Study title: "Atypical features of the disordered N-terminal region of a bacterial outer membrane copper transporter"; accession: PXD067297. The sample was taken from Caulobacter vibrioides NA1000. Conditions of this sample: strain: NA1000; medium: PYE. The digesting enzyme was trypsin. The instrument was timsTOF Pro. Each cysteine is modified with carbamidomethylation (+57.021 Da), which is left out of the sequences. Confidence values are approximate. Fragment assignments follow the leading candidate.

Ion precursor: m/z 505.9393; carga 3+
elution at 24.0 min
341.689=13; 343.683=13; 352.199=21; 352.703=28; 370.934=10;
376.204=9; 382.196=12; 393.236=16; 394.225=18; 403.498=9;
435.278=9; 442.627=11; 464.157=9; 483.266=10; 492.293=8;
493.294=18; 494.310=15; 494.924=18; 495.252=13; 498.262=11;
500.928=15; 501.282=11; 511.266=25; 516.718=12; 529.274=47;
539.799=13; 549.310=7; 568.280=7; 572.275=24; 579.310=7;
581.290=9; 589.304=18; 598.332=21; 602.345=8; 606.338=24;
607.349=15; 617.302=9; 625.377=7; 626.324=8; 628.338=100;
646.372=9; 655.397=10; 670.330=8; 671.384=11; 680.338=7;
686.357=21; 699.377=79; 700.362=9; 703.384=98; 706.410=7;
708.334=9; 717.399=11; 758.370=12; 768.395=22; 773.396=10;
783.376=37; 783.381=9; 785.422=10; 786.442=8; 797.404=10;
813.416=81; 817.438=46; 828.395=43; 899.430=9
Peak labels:
y4+: 492.293
y5+ +N: 606.338
y6+ +P: 703.384
y6++: 352.199
y7+ +N: 817.438
b5+: 529.274
b6+ +V: 628.338
b7+ +A: 699.377
b8+ +N: 813.416
y3-NH3+: 376.204
y5-NH3+: 589.304
y6-NH3+: 686.357
y6-NH3++: 343.683
b5-H2O+: 511.266
a7+: 671.384
a8+: 785.422
Peptide candidates:
1. TRSPSVANPNVAFR 90%
Chemical formula: C65H106N22O20; Monoisotopic mass: 1514.7954 Da; Error: +0.5 ppm; Intensity explained: 50%; Source protein: Vitamin B12 receptor (CCNA_01826, A0A0H3C7I0); Protein positions: 354-367; Precursor neutral mass: 1514.796 Da; Residues the ladder does not order: T1-S5, V11-R14